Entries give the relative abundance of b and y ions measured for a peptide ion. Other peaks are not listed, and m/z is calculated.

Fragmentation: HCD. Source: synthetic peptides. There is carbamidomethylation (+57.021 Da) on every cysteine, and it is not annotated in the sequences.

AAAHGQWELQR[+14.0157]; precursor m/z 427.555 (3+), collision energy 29
143.081 110 b2
189.135 380 y1
215.642 30 y3(2+)
317.193 360 y2
351.178 150 b4
361.672 30 b7(2+)
408.199 90 b5
430.277 999 y3
534.273 90 y8(2+)
536.258 300 b6
559.320 500 y4
569.791 70 y9(2+)
605.310 90 y10(2+)
722.337 250 b7
745.399 130 y5
851.379 70 b8
930.479 180 y7

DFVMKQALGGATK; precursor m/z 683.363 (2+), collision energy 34
147.113 190 y1
248.160 220 y2
263.103 999 b2
319.198 50 y3
362.171 460 b3
376.219 70 y4
433.241 260 y5
437.261 110 y9(2+)
493.212 30 b4
502.781 110 y10(2+)
546.325 150 y6
552.316 100 y11(2+)
617.362 220 y7
625.850 60 y12(2+)
745.420 210 y8
749.365 40 b6
820.402 30 b7
873.515 220 y9
1004.556 210 y10
1103.624 40 y11

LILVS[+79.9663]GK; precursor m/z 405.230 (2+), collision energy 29
147.113 999 y1
204.134 110 y2
227.175 769 b2
371.133 150 y3
470.201 100 y4
583.285 809 y5
696.369 250 y6

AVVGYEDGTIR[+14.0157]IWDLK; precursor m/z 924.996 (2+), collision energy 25
147.113 80 y1
171.113 200 b2
260.197 999 y2
270.181 40 b3
327.203 70 b4
375.224 160 y3
490.266 70 b5
558.332 70 y9(2+)
561.303 130 y4
619.309 50 b6
674.387 60 y5
680.367 40 y11(2+)
734.336 280 b7
761.899 140 y12(2+)
790.409 609 y13(2+)
795.402 170 b14(2+)
839.944 989 y14(2+)
851.944 80 b15(2+)
1115.657 609 y9
1175.605 80 b11
1230.684 230 y10
1288.690 130 b12
1359.727 240 y11
1474.769 70 b13
1579.812 170 y13
1589.796 849 b14

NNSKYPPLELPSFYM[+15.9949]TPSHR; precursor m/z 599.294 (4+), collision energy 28
175.119 50 y1
229.093 70 b2
248.635 20 y4(2+)
312.178 10 y2
316.125 30 b3
352.672 90 b6(2+)
401.198 80 b7(2+)
413.526 200 y10(3+)
451.220 10 y11(3+)
454.208 40 y7(2+)
457.740 20 b8(2+)
496.263 200 y4
522.261 90 b9(2+)
527.742 80 y8(2+)
571.258 110 y9(2+)
578.803 30 b10(2+)
596.631 40 y15(3+)
597.310 120 y5
607.283 110 b5
619.785 999 y10(2+)
676.327 100 y11(2+)
704.336 70 b6
722.694 10 y18(3+)
740.848 60 y12(2+)
744.346 80 y6
825.912 10 b14(2+)
845.917 40 y14(2+)
894.443 60 y15(2+)
907.409 70 y7
914.473 50 b8
1043.516 170 b9
1054.477 50 y8
1141.510 40 y9
1156.600 40 b10
1238.562 50 y10

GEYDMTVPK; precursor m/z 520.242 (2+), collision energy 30
147.113 70 y1
187.071 400 b2
244.166 999 y2
343.234 90 y3
350.135 30 b3
427.210 100 y7(2+)
444.282 100 y4
465.162 30 b4
575.322 220 y5
690.349 430 y6
853.412 609 y7

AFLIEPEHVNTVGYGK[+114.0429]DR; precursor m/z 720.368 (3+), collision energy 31
175.119 120 y1
219.113 709 b2
332.197 370 b3
589.305 190 y4
626.322 40 b11(2+)
680.342 260 y11(2+)
752.369 80 y5
793.390 999 y13(2+)
809.390 629 y6
857.911 280 y14(2+)
908.458 150 y7
914.453 390 y15(2+)
970.995 300 y16(2+)
1009.506 100 y8
1123.549 340 y9
1222.617 160 y10
1359.676 50 y11